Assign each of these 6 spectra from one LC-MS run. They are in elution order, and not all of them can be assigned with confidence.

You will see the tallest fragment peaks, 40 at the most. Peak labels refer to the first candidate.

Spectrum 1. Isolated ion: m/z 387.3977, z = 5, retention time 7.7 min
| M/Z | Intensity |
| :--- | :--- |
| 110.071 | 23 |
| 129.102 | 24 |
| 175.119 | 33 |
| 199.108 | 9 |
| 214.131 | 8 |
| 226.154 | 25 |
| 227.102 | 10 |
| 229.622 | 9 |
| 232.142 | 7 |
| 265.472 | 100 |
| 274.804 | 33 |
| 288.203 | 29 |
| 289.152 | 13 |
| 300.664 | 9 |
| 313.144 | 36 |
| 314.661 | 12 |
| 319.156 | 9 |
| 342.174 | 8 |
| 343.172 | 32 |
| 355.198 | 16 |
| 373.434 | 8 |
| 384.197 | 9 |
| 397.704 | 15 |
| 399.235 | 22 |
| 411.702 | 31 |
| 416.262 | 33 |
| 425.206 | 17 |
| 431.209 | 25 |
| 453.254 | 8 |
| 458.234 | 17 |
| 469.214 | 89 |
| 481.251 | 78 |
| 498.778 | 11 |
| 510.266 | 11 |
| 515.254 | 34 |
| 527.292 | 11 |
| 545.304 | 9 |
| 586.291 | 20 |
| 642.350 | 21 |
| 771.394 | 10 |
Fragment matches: -
Interpretation: no reliable match

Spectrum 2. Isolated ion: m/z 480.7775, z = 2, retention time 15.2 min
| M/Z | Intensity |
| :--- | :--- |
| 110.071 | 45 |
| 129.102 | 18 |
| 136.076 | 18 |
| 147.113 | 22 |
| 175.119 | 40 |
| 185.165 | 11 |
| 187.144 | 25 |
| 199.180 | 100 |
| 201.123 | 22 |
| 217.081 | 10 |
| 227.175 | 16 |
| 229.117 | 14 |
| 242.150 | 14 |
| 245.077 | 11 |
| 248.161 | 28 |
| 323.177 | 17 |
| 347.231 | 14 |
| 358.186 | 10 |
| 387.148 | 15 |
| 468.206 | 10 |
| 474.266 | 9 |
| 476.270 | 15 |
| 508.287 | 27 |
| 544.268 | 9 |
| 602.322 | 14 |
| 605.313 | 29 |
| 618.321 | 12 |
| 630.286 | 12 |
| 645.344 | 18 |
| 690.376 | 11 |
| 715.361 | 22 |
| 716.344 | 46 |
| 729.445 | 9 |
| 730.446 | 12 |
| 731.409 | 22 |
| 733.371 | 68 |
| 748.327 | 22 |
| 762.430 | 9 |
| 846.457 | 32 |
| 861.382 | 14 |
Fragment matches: -
Interpretation: no peptide assigned

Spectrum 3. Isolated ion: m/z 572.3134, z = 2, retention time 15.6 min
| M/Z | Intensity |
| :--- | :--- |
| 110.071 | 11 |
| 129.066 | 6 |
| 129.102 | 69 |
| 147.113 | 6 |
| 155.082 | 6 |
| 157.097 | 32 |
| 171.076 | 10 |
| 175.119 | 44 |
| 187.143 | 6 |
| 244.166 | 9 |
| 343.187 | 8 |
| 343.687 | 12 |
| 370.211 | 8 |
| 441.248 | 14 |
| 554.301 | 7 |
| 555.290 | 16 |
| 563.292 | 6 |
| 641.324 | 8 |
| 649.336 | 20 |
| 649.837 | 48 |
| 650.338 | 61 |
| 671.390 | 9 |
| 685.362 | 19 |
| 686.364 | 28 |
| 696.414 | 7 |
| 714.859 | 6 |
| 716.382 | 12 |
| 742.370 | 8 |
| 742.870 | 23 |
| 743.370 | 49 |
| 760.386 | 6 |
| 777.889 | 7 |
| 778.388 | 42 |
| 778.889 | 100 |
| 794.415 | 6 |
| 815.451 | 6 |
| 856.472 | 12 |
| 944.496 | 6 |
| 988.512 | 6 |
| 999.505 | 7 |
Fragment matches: -
Interpretation: unassigned

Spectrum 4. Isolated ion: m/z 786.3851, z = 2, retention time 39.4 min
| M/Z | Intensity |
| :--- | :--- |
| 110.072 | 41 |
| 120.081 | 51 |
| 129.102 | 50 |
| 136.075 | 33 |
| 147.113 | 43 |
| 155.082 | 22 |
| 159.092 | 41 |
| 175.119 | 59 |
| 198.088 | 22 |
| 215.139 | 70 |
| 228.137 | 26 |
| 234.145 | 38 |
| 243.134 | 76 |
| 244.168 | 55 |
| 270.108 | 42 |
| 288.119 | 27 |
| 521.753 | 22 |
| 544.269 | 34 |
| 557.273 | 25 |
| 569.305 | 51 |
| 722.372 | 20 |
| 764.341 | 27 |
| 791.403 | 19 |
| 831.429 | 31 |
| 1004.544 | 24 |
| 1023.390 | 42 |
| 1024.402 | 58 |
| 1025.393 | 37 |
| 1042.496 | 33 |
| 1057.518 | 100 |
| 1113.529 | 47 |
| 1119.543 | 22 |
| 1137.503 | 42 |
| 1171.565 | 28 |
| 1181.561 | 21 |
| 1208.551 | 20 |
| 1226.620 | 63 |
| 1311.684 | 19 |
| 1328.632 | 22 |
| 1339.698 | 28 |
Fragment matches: 120.081 imm F, 129.102 y1-H2O, 136.075 imm Y, 147.113 y1, 270.108 b3-H2O, 288.119 b3, 831.429 y7, 1057.518 y9, 1171.565 y10
Interpretation: ASELNPESTYSVFK
Reliability: 0.90
Modified residues: none | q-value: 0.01 | Organism: Bos taurus

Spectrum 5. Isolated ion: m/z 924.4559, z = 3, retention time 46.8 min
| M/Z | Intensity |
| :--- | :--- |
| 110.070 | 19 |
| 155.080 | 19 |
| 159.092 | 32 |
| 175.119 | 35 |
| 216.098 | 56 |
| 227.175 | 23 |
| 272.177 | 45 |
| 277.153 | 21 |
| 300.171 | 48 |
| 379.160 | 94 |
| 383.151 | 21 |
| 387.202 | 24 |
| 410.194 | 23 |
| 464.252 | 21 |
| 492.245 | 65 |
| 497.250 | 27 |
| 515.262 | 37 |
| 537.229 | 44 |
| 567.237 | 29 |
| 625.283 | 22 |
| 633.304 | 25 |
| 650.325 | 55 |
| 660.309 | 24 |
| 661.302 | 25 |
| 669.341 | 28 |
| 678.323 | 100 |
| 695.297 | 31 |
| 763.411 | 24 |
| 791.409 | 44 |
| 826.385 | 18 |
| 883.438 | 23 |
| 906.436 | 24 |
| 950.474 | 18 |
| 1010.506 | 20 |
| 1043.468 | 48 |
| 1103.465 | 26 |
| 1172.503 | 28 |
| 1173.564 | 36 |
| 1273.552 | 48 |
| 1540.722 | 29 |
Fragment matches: -
Interpretation: unknown

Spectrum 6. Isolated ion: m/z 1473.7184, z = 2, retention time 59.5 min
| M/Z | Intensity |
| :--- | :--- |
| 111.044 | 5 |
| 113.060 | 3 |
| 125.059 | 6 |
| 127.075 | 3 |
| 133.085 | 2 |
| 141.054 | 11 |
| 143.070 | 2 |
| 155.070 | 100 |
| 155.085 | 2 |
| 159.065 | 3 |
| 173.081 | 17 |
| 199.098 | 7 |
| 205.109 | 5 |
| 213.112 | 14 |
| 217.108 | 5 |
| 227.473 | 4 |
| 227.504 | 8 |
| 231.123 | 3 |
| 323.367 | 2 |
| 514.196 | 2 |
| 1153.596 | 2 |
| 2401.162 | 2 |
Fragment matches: -
Interpretation: unassigned

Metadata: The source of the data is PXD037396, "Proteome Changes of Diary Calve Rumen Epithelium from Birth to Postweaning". Organism of origin: Bos taurus. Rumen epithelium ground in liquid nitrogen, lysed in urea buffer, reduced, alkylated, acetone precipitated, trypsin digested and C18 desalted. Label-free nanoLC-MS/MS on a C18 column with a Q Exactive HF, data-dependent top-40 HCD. Conditions of this sample: strain: Holstein; material: rumen epithelium. The protein sample was treated with trypsin for digestion. MS/MS on Q Exactive HF, fragmentation by HCD.